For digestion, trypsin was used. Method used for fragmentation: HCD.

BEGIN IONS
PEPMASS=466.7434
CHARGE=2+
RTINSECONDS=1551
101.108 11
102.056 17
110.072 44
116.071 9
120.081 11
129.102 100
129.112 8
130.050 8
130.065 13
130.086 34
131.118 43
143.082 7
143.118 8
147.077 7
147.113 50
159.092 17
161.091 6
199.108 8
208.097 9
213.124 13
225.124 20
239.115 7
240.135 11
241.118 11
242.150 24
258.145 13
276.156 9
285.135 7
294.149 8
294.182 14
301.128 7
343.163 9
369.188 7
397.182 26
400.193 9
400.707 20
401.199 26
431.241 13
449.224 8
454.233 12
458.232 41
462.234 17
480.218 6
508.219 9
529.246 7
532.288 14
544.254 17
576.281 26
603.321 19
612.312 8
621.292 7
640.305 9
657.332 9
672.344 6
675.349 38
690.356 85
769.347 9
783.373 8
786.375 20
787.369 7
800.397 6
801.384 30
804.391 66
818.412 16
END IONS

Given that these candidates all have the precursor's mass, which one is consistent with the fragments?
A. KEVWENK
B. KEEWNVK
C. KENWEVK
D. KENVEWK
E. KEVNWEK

E, that is, KEVNWEK.

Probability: 99%
Marked peaks:
- 101.108: a1
- 102.056: Imm-E
- 129.102: y1-H2O
- 130.086: y1-NH3
- 147.113: y1
- 159.092: Imm-W
- 240.135: b2-H2O
- 241.118: b2-NH3
- 258.145: b2
- 276.156: y2
- 343.163: int. EVN
- 454.233: b4-NH3
- 458.232: p-NH3^2
- 462.234: y3
- 529.246: int. EVNW
- 576.281: y4
- 640.305: b5-NH3
- 657.332: b5
- 675.349: y5
- 769.347: b6-NH3
- 786.375: b6
- 787.369: y6-NH3
- 804.391: y6